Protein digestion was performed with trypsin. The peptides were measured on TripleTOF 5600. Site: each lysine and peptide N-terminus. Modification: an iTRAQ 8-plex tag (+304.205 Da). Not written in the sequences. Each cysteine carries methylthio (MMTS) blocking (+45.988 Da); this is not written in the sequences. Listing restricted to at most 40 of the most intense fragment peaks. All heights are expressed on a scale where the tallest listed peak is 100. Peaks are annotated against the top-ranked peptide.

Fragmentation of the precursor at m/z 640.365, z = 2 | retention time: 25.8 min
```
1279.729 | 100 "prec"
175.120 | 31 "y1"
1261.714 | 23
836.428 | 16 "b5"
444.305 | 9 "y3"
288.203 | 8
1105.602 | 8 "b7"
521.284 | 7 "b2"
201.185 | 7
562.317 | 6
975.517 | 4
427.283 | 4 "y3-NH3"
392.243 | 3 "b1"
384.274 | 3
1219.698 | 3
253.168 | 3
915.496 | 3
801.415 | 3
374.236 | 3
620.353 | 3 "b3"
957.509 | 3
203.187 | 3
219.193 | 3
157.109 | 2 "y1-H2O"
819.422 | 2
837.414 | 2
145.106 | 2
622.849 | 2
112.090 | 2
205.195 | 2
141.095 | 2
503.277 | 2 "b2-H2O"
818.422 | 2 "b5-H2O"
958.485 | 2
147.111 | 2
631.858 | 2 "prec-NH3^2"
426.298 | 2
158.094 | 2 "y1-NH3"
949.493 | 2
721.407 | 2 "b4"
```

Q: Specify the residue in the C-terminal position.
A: That is arginine (R).

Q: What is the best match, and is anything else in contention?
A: SEVTDLRR, probability 0.99

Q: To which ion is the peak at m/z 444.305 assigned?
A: Identity of m/z 444.305: y3 - the last 3 residues (LRR), charge 1+.

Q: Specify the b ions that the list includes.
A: b1, b2, b3, b4, b5 and b7.

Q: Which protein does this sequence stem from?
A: Keratin, type I cytoskeletal 19 (KRT19, P08727), residues 294 to 301 (not unique: other genes encoding it, 1).